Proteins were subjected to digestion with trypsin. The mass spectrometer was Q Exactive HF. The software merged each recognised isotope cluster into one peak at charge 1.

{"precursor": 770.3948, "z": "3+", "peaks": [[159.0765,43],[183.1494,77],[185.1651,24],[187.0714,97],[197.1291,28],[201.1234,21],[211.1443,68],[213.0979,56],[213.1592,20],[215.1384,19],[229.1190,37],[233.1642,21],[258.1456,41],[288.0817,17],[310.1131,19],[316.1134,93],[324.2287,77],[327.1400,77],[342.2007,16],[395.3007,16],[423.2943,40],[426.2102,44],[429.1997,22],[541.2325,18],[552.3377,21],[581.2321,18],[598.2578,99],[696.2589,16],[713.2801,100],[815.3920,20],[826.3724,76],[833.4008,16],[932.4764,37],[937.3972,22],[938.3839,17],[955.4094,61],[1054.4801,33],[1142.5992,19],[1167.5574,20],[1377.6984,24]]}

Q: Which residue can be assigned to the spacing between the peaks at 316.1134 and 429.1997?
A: The spacing of 113.0863 matches leucine or isoleucine (L/I), whose residue mass is 113.0841.

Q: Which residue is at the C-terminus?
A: Histidine, symbol H.

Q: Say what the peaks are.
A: 159.0765 is a2; 183.1494 is int(PI-28); 185.1651 is int(LV-28); 187.0714 is b2; 197.1291 is int(VP); 201.1234 is int(VE-28); 211.1443 is int(PI); 213.0979 is y2; 213.1592 is int(LV); 229.1190 is int(VE); 258.1456 is int(TGV); 288.0817 is int(DGD); 310.1131 is y3-17; 316.1134 is b3; 324.2287 is int(PIL); 327.1400 is y3; 342.2007 is int(LVE); 423.2943 is int(VPIL); 426.2102 is y4; 429.1997 is b4; 541.2325 is y5; 552.3377 is int(PILVE); 581.2321 is y6-17; 598.2578 is y6; 696.2589 is y7-17; 713.2801 is y7; 815.3920 is b8-18; 826.3724 is y8; 833.4008 is b8; 932.4764 is b9; 937.3972 is y9-18; 938.3839 is y9-17; 955.4094 is y9; 1054.4801 is y10; 1142.5992 is b11; 1167.5574 is y11; 1377.6984 is y13

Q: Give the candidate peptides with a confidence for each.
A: GEELFTGVVPILVELDGDVNGH [99%]

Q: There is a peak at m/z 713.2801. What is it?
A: The signal at m/z 713.2801 corresponds to y7, namely the last 7 residues (DGDVNGH), charge 1+.

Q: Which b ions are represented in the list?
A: b2, b3, b4, b8, b9 and b11.

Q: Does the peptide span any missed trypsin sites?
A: None.